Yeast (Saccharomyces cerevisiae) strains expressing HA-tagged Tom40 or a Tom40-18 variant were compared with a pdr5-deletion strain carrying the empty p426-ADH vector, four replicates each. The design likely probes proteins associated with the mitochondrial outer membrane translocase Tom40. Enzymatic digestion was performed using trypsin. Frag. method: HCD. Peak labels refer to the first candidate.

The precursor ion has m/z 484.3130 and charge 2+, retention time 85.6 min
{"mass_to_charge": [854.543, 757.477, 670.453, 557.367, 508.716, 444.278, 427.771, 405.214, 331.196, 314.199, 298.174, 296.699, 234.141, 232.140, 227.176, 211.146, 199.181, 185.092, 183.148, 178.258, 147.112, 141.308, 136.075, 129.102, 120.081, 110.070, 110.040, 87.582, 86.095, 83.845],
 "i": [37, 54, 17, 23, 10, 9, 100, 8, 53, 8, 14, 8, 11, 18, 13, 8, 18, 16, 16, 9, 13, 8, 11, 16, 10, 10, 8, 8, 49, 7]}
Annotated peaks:
- y1 +K, 147.112
- y2 +S, 234.141
- y3 +P, 331.196
- y4 +L, 444.278
- y5 +L, 557.367
- y6 +I, 670.453
- y7 +S, 757.477
- y8 +P, 854.543
- y8(2+), 427.771
- b2 +IP, 211.146
- b3 +S, 298.174
- y1-H2O, 129.102
- a2, 183.148
- PS internal, 185.092
- IL-CO internal, 199.181
- IL internal, 227.176
- imm L/I, 86.095
Candidate sequences:
* IPSILLPSK (confidence 80%)
* IPSLLLPSK (confidence 20%)
Observed mass: 966.611 Da